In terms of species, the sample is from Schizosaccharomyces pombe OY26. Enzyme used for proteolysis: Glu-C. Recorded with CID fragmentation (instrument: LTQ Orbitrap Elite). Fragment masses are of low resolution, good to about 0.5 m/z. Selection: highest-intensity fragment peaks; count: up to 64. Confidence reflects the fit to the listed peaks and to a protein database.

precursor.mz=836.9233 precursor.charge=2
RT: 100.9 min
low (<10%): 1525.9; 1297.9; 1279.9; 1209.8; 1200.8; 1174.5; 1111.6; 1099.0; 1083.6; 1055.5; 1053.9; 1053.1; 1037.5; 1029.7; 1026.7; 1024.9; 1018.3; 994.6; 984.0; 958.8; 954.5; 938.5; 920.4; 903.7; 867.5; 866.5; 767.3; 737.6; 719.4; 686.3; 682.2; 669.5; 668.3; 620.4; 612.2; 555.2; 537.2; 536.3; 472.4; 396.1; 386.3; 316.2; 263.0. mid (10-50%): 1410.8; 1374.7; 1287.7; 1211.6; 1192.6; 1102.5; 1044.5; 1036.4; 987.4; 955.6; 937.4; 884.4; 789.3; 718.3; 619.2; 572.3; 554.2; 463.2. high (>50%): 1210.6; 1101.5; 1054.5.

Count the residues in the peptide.
Peptide length = 18 residues.

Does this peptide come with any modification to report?
No, there is none to report.

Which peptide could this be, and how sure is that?
NLASSVGGPTAVGVSLDE
P(correct): 99%

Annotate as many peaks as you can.
y2 (263.0) | y4 (463.2) | y6 (619.2) | y7 (718.3) | y8 (789.3) | y10 (987.4) | y11 (1044.5) | y12 (1101.5) | y14 (1287.7) | y15 (1374.7) | b4 (386.3) | b6 (572.3) | b8 (686.3) | b10 (884.4) | b11 (955.6) | b12 (1054.5) | b13 (1111.6) | b14 (1210.6) | b16 (1410.8) | b17 (1525.9) | b6-H2O (554.2) | b7-NH3 (612.2) | b8-H2O (668.3) | b10-H2O (866.5) | b10-NH3 (867.5) | b11-H2O (937.4) | b12-H2O (1036.4) | b14-H2O (1192.6) | y6 M+1 (620.4) | y7 M+1 (719.4) | b11-H2O M+1 (938.5) | b12 M+1 (1055.5) | y12 M+1 (1102.5) | b14 M+1 (1211.6)

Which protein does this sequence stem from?
Vesicle-associated membrane protein-associated protein scs2 (scs2, O60119), residues 154 to 171.

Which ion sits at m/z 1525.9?
m/z 1525.9 is labelled b17, which refers to the first 17 residues (NLASSVGGPTAVGVSLD), charge 1+.